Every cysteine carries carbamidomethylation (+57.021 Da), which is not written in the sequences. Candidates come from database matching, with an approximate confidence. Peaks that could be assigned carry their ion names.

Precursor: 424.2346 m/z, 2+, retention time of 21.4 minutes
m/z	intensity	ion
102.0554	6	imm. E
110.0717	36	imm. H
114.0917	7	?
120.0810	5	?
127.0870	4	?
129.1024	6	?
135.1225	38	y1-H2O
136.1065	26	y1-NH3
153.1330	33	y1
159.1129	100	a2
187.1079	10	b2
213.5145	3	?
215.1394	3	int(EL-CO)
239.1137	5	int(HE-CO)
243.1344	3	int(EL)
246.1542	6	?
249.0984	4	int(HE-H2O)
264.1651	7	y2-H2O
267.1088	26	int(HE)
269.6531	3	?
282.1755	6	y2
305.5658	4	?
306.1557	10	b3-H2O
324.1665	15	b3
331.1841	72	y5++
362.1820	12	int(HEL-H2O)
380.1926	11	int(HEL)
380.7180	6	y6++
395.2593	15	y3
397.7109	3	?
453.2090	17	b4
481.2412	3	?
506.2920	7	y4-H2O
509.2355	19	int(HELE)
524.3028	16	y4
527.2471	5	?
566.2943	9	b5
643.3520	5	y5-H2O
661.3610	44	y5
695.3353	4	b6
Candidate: SVHELEK(+6)
Est. probability: 99%
Mods: a heavy SILAC label on K7; Chemical formula: C30[13C]6H60N10O13; Explained intensity: 92%; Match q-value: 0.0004; Protein: Myosin-9 (Myh9, Q8VDD5); Location: 1519-1525; Species: Mus musculus; Precursor neutral mass: 846.455 Da

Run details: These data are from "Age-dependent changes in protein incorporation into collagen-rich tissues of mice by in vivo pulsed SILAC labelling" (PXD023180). Species sampled: Mus musculus. Conditions of this sample: treatment: pulsed SILAC heavy lysine diet. The proteins had been digested by trypsin. Ions fragmented via HCD.